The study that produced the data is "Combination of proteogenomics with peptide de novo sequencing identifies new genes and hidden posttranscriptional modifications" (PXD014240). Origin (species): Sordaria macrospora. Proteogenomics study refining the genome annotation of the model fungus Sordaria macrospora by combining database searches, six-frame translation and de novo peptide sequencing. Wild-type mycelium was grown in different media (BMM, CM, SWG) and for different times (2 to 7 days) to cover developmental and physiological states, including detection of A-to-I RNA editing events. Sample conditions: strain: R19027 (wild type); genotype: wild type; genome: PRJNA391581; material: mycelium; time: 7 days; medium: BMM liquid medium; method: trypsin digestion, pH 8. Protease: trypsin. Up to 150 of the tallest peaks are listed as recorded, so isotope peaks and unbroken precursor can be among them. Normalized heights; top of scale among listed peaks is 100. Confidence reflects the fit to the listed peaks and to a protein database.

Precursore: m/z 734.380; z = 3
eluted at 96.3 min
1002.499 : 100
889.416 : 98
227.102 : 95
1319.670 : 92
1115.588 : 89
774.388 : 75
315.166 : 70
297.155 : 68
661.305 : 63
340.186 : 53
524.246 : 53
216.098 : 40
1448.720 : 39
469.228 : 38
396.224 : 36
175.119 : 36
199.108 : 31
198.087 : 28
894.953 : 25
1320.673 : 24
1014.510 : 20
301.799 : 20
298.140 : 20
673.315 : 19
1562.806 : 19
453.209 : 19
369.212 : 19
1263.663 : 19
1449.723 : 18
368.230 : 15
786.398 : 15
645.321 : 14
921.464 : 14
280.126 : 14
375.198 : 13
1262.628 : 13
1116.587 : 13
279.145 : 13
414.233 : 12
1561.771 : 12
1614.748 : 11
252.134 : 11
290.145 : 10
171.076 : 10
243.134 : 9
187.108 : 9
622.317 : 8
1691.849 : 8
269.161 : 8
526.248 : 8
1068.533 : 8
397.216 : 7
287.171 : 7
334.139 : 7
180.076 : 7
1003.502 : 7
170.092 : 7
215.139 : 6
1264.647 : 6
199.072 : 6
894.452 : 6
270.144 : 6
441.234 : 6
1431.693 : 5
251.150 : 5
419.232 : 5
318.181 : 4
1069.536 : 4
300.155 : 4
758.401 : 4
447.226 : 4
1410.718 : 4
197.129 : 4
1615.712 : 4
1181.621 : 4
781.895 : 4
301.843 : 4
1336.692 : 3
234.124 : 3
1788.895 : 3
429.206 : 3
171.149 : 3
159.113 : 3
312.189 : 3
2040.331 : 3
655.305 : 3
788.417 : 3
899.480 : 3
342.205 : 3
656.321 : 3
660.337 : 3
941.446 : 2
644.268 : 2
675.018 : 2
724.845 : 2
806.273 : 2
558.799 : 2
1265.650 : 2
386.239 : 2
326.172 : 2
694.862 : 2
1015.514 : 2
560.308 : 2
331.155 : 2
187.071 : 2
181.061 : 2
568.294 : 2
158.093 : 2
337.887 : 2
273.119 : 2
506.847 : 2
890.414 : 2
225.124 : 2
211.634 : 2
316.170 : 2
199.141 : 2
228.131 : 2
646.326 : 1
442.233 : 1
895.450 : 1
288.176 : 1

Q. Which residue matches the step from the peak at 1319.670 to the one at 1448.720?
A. Difference 129.050, in line with glutamate (E) (residue mass 129.043).

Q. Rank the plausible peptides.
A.
* QSVVPELEGFLLDLHAYDR | 99%

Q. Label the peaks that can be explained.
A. 1002.50 is y(8), 889.42 is y(7), 227.10 is internal PE, 1319.67 is y(11), 1115.59 is y(9), 774.39 is y(6), 315.17 is b(3), 297.16 is b(3)-H2O, 661.31 is y(5), 340.19 is internal PEL, 524.25 is y(4), 216.10 is b(2), 1448.72 is y(12), 469.23 is internal PELE, 396.22 is b(4)-H2O, 175.12 is y(1), 199.11 is internal PE-CO, 198.09 is b(2)-H2O, 1320.67 is y(11) M+1, 298.14 is b(3)-NH3, 673.32 is internal PELEGF, 453.21 is y(3), 1449.72 is y(12) M+1, 921.46 is b(9)-H2O, 1116.59 is y(9) M+1, 414.23 is b(4), 290.15 is y(2), 243.13 is internal EL, 187.11 is internal SV, 622.32 is b(6)-H2O, 526.25 is internal PELEG, 1068.53 is b(10)-H2O, 287.17 is a(3), 334.14 is internal EGF, 1003.50 is y(8) M+1, 215.14 is internal EL-CO, 199.07 is b(2)-NH3, 894.45 is y(15)++, 1431.69 is y(12)-NH3, 251.15 is internal LH, 318.18 is internal GFL, 1069.54 is b(10)-H2O M+1, 300.16 is internal LEG, 447.23 is internal LEGF, 1410.72 is b(13)-NH3, 197.13 is internal VP, 1181.62 is b(11)-H2O, 159.11 is internal SV-CO, 342.21 is internal LLD, 660.34 is y(11)++, 386.24 is a(4), 326.17 is internal VPE, 331.16 is y(5)++, 187.07 is internal EG, 158.09 is y(1)-NH3, 273.12 is y(2)-NH3, 890.41 is y(7) M+1, 225.12 is internal EL-H2O, 316.17 is b(3) M+1, 288.18 is a(3) M+1

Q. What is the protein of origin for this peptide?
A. CobW/HypB/UreG nucleotide-binding domain-containing protein (SMACR_00878, A0A8S8ZRJ2), residues 229 to 247.

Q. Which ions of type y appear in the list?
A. y1, y2, y3, y4, y5, y6, y7, y8, y9, y11, y12 and y15.